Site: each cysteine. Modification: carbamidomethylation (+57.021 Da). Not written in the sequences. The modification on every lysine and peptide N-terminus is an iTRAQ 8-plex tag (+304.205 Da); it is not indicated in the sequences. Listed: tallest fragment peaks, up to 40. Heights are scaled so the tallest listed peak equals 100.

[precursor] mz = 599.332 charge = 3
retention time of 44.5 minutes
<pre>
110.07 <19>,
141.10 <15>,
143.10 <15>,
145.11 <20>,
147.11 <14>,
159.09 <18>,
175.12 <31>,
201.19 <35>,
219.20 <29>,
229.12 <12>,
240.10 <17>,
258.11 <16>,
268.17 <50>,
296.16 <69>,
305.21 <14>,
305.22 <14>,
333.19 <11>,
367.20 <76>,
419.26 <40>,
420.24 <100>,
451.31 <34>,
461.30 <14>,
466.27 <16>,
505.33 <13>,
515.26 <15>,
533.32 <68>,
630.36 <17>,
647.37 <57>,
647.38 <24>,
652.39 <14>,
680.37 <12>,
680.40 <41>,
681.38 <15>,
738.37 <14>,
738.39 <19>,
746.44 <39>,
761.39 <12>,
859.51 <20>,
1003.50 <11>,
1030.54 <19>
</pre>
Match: DLFINQMNLLDR 0.99
Modifications: only the fixed ones; Molecular formula: C72[13C]7H130N21[15N]O23S; Monoisotopic mass: 1794.9605 Da; Share of listed intensity explained: 29%; Bonds covered: 7 of 11; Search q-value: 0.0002; Observed mass: 1794.974 Da; Residues the ladder does not order: N5-Q6, N8-D11
Ions assigned:
420.24 → b1
533.32 → b2
680.40 → b3
175.12 → y1
630.36 → y5
652.39 → a3
505.33 → a2
761.39 → y6
680.37 → y11-NH3^2+
1003.50 → y8

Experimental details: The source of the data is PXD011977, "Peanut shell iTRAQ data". Material from Arachis hypogaea was analysed. Recorded for this sample: run type: fraction series; material: shell; extract: high-pH reversed-phase peptide fraction; itraq channels: mixed treatment conditions. Enzyme used for proteolysis: trypsin. MS instrument: TripleTOF 5600.